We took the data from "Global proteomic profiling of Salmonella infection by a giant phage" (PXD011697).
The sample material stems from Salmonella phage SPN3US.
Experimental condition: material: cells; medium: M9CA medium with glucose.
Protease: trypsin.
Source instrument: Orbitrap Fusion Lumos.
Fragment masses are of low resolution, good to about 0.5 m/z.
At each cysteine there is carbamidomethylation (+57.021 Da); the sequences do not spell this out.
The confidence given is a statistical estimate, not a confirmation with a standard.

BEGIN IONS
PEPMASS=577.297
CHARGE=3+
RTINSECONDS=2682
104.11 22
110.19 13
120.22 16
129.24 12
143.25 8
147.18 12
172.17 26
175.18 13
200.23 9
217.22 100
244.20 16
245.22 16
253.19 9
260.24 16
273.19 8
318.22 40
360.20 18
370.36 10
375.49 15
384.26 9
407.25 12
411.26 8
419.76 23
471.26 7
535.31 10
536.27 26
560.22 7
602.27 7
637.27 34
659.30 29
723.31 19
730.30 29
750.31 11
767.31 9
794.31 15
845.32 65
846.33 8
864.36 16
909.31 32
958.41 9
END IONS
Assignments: [(318.22, "y3-17"), (637.27, "y7"), (536.27, "y6"), (864.36, "y9"), (110.19, "H immonium"), (147.18, "y1"), (750.31, "y8 or b7-17"), (767.31, "b7"), (253.19, "b2"), (384.26, "b7^2")]
First choice: HDKLSDAVNLTGGSSTK
How sure: 90%
Not ruled out: none in contention
Chemical formula: C71H120N22O28; Bond coverage: 6 of 16; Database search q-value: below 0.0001; Measured neutral mass: 1728.869 Da; Stretches of unproven order: H1-D2, K3-A7, N9-L10, G12-T16